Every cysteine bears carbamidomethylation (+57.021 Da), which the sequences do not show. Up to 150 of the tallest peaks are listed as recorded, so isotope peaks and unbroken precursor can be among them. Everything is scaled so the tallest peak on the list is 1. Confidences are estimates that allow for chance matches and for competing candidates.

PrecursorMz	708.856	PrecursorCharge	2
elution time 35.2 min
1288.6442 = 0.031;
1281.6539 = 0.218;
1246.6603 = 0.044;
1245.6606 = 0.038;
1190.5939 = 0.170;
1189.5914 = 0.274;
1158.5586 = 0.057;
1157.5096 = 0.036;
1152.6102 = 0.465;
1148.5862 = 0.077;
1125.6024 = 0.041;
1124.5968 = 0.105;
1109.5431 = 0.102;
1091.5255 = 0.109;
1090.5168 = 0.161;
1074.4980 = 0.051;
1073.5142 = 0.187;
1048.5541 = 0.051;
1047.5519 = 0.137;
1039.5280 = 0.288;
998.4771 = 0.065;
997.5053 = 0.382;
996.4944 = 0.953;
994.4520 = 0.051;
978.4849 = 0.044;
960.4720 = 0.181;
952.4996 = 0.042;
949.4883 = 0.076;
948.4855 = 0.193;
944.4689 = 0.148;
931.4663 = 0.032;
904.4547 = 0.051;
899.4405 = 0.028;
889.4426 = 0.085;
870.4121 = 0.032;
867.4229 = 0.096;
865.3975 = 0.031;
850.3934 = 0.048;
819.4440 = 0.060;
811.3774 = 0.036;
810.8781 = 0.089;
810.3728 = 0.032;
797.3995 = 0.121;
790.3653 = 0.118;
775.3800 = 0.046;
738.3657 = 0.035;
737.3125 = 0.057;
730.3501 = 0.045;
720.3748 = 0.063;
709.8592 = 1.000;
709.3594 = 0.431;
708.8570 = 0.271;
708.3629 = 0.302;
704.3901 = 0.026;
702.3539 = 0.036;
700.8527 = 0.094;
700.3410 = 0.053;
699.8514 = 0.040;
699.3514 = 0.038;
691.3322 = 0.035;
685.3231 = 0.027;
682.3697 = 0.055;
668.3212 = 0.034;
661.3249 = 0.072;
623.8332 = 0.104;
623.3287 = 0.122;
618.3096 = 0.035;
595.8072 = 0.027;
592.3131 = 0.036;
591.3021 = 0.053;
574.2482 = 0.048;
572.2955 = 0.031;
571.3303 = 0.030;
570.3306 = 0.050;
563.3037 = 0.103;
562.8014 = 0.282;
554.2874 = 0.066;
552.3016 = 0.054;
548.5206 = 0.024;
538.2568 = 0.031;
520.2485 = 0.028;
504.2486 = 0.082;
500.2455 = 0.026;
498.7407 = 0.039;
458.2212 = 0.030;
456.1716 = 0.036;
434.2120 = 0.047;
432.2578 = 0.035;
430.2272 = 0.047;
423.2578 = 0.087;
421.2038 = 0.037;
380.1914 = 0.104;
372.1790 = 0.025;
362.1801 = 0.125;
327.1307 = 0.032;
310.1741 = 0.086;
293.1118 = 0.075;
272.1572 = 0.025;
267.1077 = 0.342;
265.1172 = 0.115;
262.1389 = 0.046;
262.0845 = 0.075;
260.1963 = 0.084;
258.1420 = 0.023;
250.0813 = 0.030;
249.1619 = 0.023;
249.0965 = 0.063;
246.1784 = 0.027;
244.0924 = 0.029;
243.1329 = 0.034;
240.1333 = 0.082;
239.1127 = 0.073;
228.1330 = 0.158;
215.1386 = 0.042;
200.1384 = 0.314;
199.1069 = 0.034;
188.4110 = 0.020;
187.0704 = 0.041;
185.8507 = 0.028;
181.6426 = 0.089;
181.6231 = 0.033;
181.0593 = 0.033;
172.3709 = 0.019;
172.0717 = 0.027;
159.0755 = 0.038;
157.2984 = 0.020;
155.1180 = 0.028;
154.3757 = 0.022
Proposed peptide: YEKPDDVFYLK
Confidence: 99%
PTMs: none; Formula: C68H97N13O20; Cleavages seen: 6 of 10; Source protein: Killer toxin-resistance protein 5 (KRE5, P22023); Measured neutral mass: 1415.697 Da
Fragment assignments:
y2 260.1963
a2 265.1172
b2 293.1118
b3 421.2038
y3 423.2578
b4-H2O 500.2455
y9-NH3++ 554.2874
y9++ 562.8014
y9++ 13C 563.3037
y4 570.3306
y4 13C 571.3303
internal-PDDVF 574.2482
y10-H2O++ 618.3096
precursor-H2O++ 699.8514
precursor-NH3++ 700.3410
precursor++ 708.8570
precursor++ 13C 709.3594
internal-PDDVFY 737.3125
y7 899.4405
y8-H2O 978.4849
b8 994.4520
y8 996.4944
y8 13C 997.5053
y9 1124.5968
y9 13C 1125.6024
b9 1157.5096

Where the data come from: Sampled organism(s): Saccharomyces cerevisiae. The sample was digested using trypsin. Measured on Orbitrap Eclipse (HCD).